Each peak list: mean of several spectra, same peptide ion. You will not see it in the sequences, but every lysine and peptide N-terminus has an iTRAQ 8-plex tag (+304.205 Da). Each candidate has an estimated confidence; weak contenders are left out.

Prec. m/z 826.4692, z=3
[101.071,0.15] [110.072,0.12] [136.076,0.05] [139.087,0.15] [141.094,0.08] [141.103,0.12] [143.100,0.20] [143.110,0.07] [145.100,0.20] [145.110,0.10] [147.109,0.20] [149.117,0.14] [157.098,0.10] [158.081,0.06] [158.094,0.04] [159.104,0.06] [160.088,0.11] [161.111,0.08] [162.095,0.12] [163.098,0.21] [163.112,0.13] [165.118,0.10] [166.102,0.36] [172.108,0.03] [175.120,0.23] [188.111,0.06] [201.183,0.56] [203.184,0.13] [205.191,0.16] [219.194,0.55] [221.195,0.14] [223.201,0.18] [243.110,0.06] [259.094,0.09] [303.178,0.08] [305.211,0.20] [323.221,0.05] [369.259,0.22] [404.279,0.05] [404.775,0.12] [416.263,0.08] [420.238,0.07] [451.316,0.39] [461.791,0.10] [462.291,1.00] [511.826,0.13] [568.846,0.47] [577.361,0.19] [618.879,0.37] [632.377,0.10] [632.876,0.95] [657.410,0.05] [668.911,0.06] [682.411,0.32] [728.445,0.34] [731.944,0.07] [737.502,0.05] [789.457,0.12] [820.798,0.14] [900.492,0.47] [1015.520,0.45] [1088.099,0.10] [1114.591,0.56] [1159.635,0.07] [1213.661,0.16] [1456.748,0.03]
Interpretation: KADVNQVVDGDALQLAGR, 0.99
Formula: C92[13C]14H181N31[15N]2O34
Theoretical neutral mass: 2476.3859 Da
Intensity explained: 52%
From protein: tRNA pseudouridine synthase D (truD, Q57261)
Protein positions: 213-230
Species: Escherichia coli
Stretches of unproven order: G10-D11, L13-Q14, A16-G17
What each peak is: 101.07 imm. Q, 158.09 y1-NH3, 175.12 y1, 243.11 internal NQ, 303.18 y3, 305.21 whole tag, 369.26 b1^2, 404.78 b2^2, 416.26 y4, 462.29 b3^2, 511.83 b4^2, 568.85 b5^2, 632.88 b6^2, 657.41 y6, 682.41 b7^2, 728.45 y7, 731.94 b8^2, 737.50 b1, 789.46 b9^2, 820.80 precursor-NH3^3, 900.49 y9, 1015.52 y10, 1088.10 b15^2, 1114.59 y11, 1213.66 y12

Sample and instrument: The biological material was derived from Escherichia coli. Precursor fragmentation: HCD.